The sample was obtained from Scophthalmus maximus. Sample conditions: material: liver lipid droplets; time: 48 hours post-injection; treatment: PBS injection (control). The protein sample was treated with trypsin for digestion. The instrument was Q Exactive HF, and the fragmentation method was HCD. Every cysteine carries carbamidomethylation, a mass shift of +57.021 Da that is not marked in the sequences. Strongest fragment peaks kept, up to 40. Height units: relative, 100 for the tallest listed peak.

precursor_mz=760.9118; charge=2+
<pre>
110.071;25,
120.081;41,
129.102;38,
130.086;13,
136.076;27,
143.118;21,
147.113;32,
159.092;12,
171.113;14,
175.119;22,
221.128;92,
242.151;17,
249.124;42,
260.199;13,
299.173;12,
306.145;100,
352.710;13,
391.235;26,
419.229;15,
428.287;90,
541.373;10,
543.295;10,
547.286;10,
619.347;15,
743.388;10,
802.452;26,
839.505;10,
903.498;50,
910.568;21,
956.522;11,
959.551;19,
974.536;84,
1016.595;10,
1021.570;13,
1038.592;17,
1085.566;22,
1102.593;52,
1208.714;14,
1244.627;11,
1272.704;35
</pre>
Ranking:
1. TFGLQATNM(ox)LPALK (confidence 0.99)
Molecular formula: C68H113N17O20S
Mass error: +1.4 ppm
Bond coverage: 10 of 13
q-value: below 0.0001
Protein: Ubiquinone biosynthesis monooxygenase COQ6, mitochondrial (COQ6, A0A8D2ZQV7)
Observed mass: 1519.809 Da
What each peak is:
<pre>
110.071;25 [?],
120.081;41 [immonium F],
129.102;38 [y1-H2O],
130.086;13 [y1-NH3],
136.076;27 [?],
143.118;21 [internal-GL-CO],
147.113;32 [y1],
159.092;12 [?],
171.113;14 [internal-GL],
175.119;22 [?],
221.128;92 [a2],
242.151;17 [internal-LQ],
249.124;42 [b2],
260.199;13 [y2],
299.173;12 [internal-GLQ],
306.145;100 [b3],
352.710;13 [?],
391.235;26 [a4],
419.229;15 [b4],
428.287;90 [y4],
541.373;10 [y5],
543.295;10 [y10-NH3++],
547.286;10 [b5],
619.347;15 [?],
743.388;10 [?],
802.452;26 [y7],
839.505;10 [y8-CH4SO],
903.498;50 [y8],
910.568;21 [?],
956.522;11 [y9-H2O],
959.551;19 [?],
974.536;84 [y9],
1016.595;10 [?],
1021.570;13 [?],
1038.592;17 [y10-CH4SO],
1085.566;22 [y10-NH3],
1102.593;52 [y10],
1208.714;14 [?],
1244.627;11 [?],
1272.704;35 [y12]
</pre>